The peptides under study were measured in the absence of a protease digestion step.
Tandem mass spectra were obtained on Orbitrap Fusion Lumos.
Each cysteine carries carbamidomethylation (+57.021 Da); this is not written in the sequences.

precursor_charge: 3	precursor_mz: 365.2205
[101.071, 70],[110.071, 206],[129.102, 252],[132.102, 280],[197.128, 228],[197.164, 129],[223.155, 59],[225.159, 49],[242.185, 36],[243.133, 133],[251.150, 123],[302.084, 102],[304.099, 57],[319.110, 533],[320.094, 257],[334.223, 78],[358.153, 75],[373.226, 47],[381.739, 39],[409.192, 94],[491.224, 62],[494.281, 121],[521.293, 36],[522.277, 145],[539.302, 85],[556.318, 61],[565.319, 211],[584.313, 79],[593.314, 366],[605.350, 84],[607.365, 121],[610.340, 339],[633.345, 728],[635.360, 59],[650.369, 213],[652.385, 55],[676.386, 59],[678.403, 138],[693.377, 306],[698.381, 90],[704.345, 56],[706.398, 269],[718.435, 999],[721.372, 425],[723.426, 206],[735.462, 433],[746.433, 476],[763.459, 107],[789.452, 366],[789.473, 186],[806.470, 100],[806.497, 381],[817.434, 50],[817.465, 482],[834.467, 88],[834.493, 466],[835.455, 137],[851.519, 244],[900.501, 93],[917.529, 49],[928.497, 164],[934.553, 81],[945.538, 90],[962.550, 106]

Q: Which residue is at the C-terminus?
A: The residue is leucine or isoleucine (L/I).

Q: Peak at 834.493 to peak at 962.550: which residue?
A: The gap amounts to 128.057; the matching residue is glutamine (Q) at residue mass 128.059.

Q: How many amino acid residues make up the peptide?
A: Peptide length = 9 residues.

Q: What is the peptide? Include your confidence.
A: KLHDRLAQL
How sure: very high

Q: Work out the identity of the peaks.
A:
101.071 imm Q
110.071 imm H
132.102 y1
225.159 b2-NH3
242.185 b2
243.133 y2-NH3
373.226 b6-H2O++
409.192 internal HDR
494.281 b4
522.277 internal LHDR
633.345 b5-NH3
650.369 b5
698.381 y6-NH3
735.462 a6
746.433 b6-NH3
763.459 b6
806.497 a7
817.465 b7-NH3
834.467 y7-H2O
834.493 b7
835.455 y7-NH3
934.553 a8
945.538 b8-NH3
962.550 b8

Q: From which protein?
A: Inner nuclear membrane protein Man1 (LEMD3, Q9Y2U8, Homo sapiens), residues 533 to 541.